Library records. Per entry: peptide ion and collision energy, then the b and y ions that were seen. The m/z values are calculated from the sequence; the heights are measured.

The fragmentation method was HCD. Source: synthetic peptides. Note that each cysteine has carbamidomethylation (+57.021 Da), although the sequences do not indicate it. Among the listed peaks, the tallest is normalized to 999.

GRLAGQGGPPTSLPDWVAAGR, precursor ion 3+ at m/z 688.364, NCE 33
175.119/68 [y1]
232.140/27 [y2]
303.178/50 [y3]
374.215/188 [y4]
436.225/209 [y8^2]
473.283/129 [y5]
496.767/21 [b11^2]
540.283/44 [b12^2]
583.331/31 [b6]
596.825/22 [b13^2]
659.362/305 [y6]
697.374/28 [b8]
774.389/139 [y7]
871.442/999 [y8]
984.526/71 [y9]
1071.558/73 [y10]
1079.559/79 [b12]
1192.643/124 [b13]

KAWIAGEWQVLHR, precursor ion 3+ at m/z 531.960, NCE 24
156.593/39 [y2^2]
175.119/226 [y1]
200.139/142 [b2]
213.135/85 [y3^2]
262.669/138 [y4^2]
285.674/5 [b5^2]
312.178/355 [y2]
314.184/6 [b6^2]
326.698/101 [y5^2]
378.706/15 [b7^2]
386.219/101 [b3]
419.738/366 [y6^2]
425.262/803 [y3]
471.745/147 [b8^2]
484.259/36 [y7^2]
499.303/188 [b4]
512.770/182 [y8^2]
524.330/999 [y4]
535.775/195 [b9^2]
548.288/370 [y9^2]
570.340/130 [b5]
585.309/78 [b10^2]
604.830/310 [y10^2]
627.361/80 [b6]
641.851/9 [b11^2]
652.389/369 [y5]
697.870/542 [y11^2]
710.380/75 [b12^2]
733.389/671 [y12^2]
756.404/495 [b7]
838.468/84 [y6]
942.483/150 [b8]
967.511/14 [y7]
1024.532/56 [y8]
1070.542/133 [b9]
1095.569/89 [y9]
1169.610/42 [b10]
1208.653/18 [y10]
1282.694/23 [b11]

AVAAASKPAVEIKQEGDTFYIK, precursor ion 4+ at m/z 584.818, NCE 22
147.113/10 [y1]
171.113/212 [b2]
242.150/76 [b3]
313.187/26 [b4]
384.224/8 [b5]
471.256/4 [b6]
498.280/6 [b11^2]
523.943/6 [y13^3]
550.767/6 [y9^2]
579.973/22 [y15^3]
614.814/5 [y10^2]
622.672/6 [y16^3]
651.682/40 [y17^3]
671.356/21 [y11^2]
675.361/171 [y18^3]
699.041/212 [y19^3]
722.720/999 [y20^3]
735.877/14 [y12^2]
785.412/10 [y13^2]
820.930/6 [y14^2]
869.457/27 [y15^2]
1100.526/5 [y9]

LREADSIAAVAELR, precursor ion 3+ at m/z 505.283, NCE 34
175.119/246 [y1]
270.192/20 [b2]
288.203/458 [y2]
294.179/73 [y5^2]
336.669/50 [b6^2]
393.211/57 [b7^2]
399.235/21 [b3]
417.246/214 [y3]
428.730/56 [b8^2]
464.248/16 [b9^2]
488.283/975 [y4]
585.299/368 [b5]
587.351/660 [y5]
658.388/699 [y6]
672.331/999 [b6]
700.878/17 [y13^2]
729.425/628 [y7]
785.415/459 [b7]
856.452/347 [b8]
927.489/375 [b9]

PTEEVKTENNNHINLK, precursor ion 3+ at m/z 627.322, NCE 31
147.113/285 [y1]
199.108/496 [b2]
260.197/166 [y2]
328.150/103 [b3]
369.716/37 [y6^2]
374.240/393 [y3]
393.206/43 [b7^2]
457.193/283 [b4]
457.727/36 [b8^2]
483.759/44 [y8^2]
487.324/199 [y4]
548.281/62 [y9^2]
556.261/181 [b5]
598.805/258 [y10^2]
624.383/134 [y5]
662.852/381 [y11^2]
697.321/268 [b12^2]
712.386/433 [y12^2]
738.426/80 [y6]
753.863/127 [b13^2]
776.908/311 [y13^2]
810.884/263 [b14^2]
841.429/719 [y14^2]
852.469/72 [y7]
867.426/91 [b15^2]
891.953/999 [y15^2]
966.512/133 [y8]
1095.554/115 [y9]
1196.602/248 [y10]
1324.697/52 [y11]

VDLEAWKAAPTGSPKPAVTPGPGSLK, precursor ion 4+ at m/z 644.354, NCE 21
147.113/59 [y1]
215.103/218 [b2]
251.155/37 [y5^2]
260.197/23 [y2]
328.187/999 [b3]
328.192/999 [y7^2]
378.716/205 [y8^2]
457.229/169 [b4]
457.243/169 [b8^2]
492.761/131 [b9^2]
501.303/65 [y5]
528.266/76 [b5]
530.966/441 [y17^3]
541.287/18 [b10^2]
554.646/39 [y18^3]
558.325/87 [y6]
591.811/42 [b11^2]
606.996/40 [b18^3]
621.023/48 [y20^3]
640.679/109 [b19^3]
663.838/24 [b13^2]
683.049/136 [y21^3]
696.896/106 [y15^2]
706.728/289 [y22^3]
714.346/47 [b6]
747.420/71 [y16^2]
749.743/231 [y23^3]
772.406/31 [b24^3]
787.437/361 [y24^3]
795.946/438 [y17^2]
825.780/170 [y25^3]
860.457/83 [b17^2]
909.991/227 [b18^2]
913.478/61 [b8]
960.515/198 [b19^2]
984.515/240 [b9]